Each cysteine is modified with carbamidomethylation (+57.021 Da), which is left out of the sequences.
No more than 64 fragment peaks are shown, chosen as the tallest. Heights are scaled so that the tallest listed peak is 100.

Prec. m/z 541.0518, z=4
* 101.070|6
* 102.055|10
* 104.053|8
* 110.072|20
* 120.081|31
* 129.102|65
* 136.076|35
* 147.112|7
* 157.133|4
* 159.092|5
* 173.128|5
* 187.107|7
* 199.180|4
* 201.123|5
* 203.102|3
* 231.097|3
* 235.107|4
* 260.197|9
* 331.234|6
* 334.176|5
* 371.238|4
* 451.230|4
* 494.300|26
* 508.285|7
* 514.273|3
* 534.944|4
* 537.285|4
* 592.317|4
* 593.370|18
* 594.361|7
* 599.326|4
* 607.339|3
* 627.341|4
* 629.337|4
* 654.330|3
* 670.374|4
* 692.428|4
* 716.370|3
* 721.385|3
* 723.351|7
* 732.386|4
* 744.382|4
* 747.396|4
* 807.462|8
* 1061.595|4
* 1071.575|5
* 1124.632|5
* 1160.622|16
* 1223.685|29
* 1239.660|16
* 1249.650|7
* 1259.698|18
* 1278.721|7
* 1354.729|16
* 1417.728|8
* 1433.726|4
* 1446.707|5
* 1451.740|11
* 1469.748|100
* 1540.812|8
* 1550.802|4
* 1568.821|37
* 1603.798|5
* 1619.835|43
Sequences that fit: {"TEHAKRKTVTAMDVVYALK": "99%"}
Calculated mass: 2160.1725 Da
Mass error: +2.6 ppm
Bonds covered: 9 of 18
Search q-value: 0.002
Precursor neutral mass: 2160.178 Da
Stretches of unproven order: T1-E2, H3-A11
Matched peaks:
* 101.070|6 [unassigned]
* 102.055|10 [imm E]
* 104.053|8 [imm M]
* 110.072|20 [imm H]
* 120.081|31 [unassigned]
* 129.102|65 [y1-H2O]
* 136.076|35 [imm Y]
* 147.112|7 [y1]
* 157.133|4 [unassigned]
* 159.092|5 [unassigned]
* 173.128|5 [internal TV-CO]
* 187.107|7 [unassigned]
* 199.180|4 [unassigned]
* 201.123|5 [internal TV]
* 203.102|3 [a2]
* 231.097|3 [b2]
* 235.107|4 [internal YA]
* 260.197|9 [y2]
* 331.234|6 [y3]
* 334.176|5 [internal VYA]
* 371.238|4 [unassigned]
* 451.230|4 [unassigned]
* 494.300|26 [y4]
* 508.285|7 [unassigned]
* 514.273|3 [unassigned]
* 534.944|4 [unassigned]
* 537.285|4 [unassigned]
* 592.317|4 [unassigned]
* 593.370|18 [y5]
* 594.361|7 [unassigned]
* 599.326|4 [unassigned]
* 607.339|3 [unassigned]
* 627.341|4 [unassigned]
* 629.337|4 [unassigned]
* 654.330|3 [unassigned]
* 670.374|4 [unassigned]
* 692.428|4 [y6]
* 716.370|3 [unassigned]
* 721.385|3 [unassigned]
* 723.351|7 [unassigned]
* 732.386|4 [unassigned]
* 744.382|4 [unassigned]
* 747.396|4 [unassigned]
* 807.462|8 [y7]
* 1061.595|4 [unassigned]
* 1071.575|5 [unassigned]
* 1124.632|5 [unassigned]
* 1160.622|16 [unassigned]
* 1223.685|29 [b11]
* 1239.660|16 [unassigned]
* 1249.650|7 [unassigned]
* 1259.698|18 [unassigned]
* 1278.721|7 [unassigned]
* 1354.729|16 [b12]
* 1417.728|8 [unassigned]
* 1433.726|4 [unassigned]
* 1446.707|5 [unassigned]
* 1451.740|11 [b13-H2O]
* 1469.748|100 [b13]
* 1540.812|8 [unassigned]
* 1550.802|4 [b14-H2O]
* 1568.821|37 [b14]
* 1603.798|5 [unassigned]
* 1619.835|43 [unassigned]

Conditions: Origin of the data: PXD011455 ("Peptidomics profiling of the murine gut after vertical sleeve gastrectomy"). The sample analysed here came from Mus musculus. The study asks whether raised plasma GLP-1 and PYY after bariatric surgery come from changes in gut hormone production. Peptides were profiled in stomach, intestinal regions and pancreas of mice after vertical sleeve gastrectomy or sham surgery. Conditions of this sample: extract: 80% acetonitrile supernatant, HLB solid phase extraction, reduced and alkylated peptides. The experiment did not involve protease digestion of the sample. Source instrument: Q Exactive.